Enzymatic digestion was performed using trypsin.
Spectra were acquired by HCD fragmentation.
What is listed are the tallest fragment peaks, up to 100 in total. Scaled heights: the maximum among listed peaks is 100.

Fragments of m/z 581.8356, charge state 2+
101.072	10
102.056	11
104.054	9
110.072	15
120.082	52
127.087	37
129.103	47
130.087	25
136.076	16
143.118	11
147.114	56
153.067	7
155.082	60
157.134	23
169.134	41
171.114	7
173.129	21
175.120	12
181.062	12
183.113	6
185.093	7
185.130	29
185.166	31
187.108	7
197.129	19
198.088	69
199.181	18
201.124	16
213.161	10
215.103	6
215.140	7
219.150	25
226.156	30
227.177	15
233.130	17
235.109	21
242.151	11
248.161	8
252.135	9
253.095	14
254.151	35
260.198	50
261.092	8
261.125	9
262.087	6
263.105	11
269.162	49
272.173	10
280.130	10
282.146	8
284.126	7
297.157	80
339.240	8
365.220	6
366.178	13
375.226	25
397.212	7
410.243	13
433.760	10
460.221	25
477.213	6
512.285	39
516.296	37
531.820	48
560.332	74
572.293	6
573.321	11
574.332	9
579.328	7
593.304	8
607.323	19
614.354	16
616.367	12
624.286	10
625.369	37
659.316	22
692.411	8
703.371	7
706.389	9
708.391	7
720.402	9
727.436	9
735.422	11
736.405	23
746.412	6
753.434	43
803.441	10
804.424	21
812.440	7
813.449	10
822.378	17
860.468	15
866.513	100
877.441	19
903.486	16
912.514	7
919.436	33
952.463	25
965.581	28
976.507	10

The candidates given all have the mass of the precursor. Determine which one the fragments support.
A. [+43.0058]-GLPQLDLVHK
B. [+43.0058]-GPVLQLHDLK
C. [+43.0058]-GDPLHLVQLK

B - [+43.0058]-GPVLQLHDLK. b and y ions that find a matching peak: 2 for A, 13 for B and 4 for C.

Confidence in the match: almost certain, 99%
Assignments: 101.072 (Imm-Q), 110.072 (Imm-H), 129.103 (y1-H2O+), 130.087 (y1-NH3+), 147.114 (y1+), 198.088 (b2+), 260.198 (y2+), 269.162 (a3+), 297.157 (b3+), 366.178 (internal LHD), 375.226 (y3+), 410.243 (b4+), 433.760 (y7++), 512.285 (y4+), 531.820 (y9++), 573.321 (prec-NH3++), 625.369 (y5+), 735.422 (y6-H2O+), 736.405 (y6-NH3+), 753.434 (y6+), 866.513 (y7+), 965.581 (y8+)